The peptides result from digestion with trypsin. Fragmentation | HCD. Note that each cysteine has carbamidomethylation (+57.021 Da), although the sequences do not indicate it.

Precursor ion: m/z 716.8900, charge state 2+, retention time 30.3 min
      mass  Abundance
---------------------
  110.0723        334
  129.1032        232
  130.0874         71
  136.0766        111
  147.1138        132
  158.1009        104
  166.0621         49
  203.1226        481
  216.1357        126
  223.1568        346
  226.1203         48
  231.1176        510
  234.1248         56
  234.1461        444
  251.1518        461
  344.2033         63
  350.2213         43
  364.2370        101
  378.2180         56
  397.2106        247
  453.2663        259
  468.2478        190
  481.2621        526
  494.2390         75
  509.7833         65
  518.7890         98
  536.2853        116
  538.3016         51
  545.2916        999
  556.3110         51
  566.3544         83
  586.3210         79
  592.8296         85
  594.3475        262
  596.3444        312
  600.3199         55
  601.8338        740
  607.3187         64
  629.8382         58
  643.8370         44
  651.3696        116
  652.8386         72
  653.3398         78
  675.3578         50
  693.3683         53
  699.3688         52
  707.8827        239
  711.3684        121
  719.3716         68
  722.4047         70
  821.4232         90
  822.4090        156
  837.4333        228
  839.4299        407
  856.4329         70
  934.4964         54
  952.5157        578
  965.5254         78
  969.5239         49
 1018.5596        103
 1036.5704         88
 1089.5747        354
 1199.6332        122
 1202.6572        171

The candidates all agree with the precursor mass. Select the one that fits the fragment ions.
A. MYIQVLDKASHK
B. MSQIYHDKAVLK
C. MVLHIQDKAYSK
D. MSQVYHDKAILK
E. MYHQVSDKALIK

Best fit: C
Matched b and y ions stand at 3 for A, 3 for B, 25 for C, 3 for D and 3 for E.

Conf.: 0.99
Peak assignments: 110.0723 = H immonium, 129.1032 = y1-H2O, 130.0874 = y1-NH3, 136.0766 = Y immonium, 147.1138 = y1, 203.1226 = a2, 216.1357 = y2-H2O, 223.1568 = internal LH-CO, 231.1176 = b2, 234.1461 = y2, 251.1518 = internal LH, 344.2033 = b3, 350.2213 = internal VLH, 364.2370 = internal LHI, 397.2106 = y3, 453.2663 = a4, 468.2478 = y4, 481.2621 = b4, 494.2390 = internal HIQD, 509.7833 = b9-H2O++, 518.7890 = b9++, 536.2853 = y9-H2O++, 545.2916 = y9++, 566.3544 = a5, 592.8296 = y10-H2O++, 594.3475 = b5, 596.3444 = y5, 600.3199 = b10++, 601.8338 = y10++, 643.8370 = b11++, 651.3696 = y11++, 707.8827 = precursor-H2O++, 711.3684 = y6, 722.4047 = b6, 821.4232 = y7-H2O, 822.4090 = y7-NH3, 837.4333 = b7, 839.4299 = y7, 934.4964 = y8-H2O, 952.5157 = y8, 965.5254 = b8, 1018.5596 = b9-H2O, 1036.5704 = b9, 1089.5747 = y9, 1199.6332 = b10, 1202.6572 = y10